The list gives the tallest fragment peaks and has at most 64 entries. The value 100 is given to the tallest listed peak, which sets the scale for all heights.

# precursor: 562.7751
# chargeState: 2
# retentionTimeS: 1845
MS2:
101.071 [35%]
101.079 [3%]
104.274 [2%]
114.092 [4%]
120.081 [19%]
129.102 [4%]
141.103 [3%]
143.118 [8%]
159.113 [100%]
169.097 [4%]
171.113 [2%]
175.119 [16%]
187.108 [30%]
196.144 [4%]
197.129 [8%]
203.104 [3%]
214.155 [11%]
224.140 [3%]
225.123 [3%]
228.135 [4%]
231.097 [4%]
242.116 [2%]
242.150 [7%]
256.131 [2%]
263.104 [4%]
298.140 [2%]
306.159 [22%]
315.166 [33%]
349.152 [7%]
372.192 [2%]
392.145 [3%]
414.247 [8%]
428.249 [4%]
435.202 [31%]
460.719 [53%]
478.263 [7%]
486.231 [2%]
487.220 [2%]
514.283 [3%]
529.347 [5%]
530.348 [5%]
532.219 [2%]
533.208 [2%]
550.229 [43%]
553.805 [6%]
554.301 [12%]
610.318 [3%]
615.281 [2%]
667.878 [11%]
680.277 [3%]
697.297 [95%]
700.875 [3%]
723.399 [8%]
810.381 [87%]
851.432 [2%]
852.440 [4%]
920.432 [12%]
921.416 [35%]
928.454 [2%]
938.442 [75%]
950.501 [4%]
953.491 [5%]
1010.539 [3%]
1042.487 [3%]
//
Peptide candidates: {"SVQLFDEMR": "99%"}
PTMs: none
Chemical formula: C48H77N13O16S
Mass error: +2.2 ppm
Matched intensity: 82%
Backbone bonds with an ion: 7 of 8
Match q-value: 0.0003
Source protein: Acetyl-CoA acetyltransferase (Celly_2544, F0RIL7)
Species: Cellulophaga lytica
Cleavage: one end was not made by the enzyme
Annotated peaks:
m/z 101.071: immonium Q
m/z 120.081: immonium F
m/z 159.113: a2
m/z 169.097: b2-H2O
m/z 175.119: y1
m/z 187.108: b2
m/z 214.155: int. QL-CO
m/z 228.135: int. VQ
m/z 242.150: int. QL
m/z 263.104: int. FD
m/z 298.140: b3-NH3
m/z 306.159: y2
m/z 315.166: b3
m/z 349.152: y5²⁺
m/z 392.145: int. FDE
m/z 428.249: b4
m/z 435.202: y3
m/z 460.719: y7-H2O²⁺
m/z 532.219: y4-H2O
m/z 550.229: y4
m/z 680.277: y5-NH3
m/z 697.297: y5
m/z 810.381: y6
m/z 920.432: y7-H2O
m/z 921.416: y7-NH3
m/z 938.442: y7

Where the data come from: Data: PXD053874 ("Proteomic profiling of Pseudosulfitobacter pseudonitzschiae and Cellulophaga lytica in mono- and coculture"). The study covers Cellulophaga lytica and Pseudosulfitobacter pseudonitzschiae. Conditions of this sample: material: cells from agar colonies; medium: RMAR agar (1.2% agar). Proteolysis: trypsin. Setup: Orbitrap Exploris 480, HCD.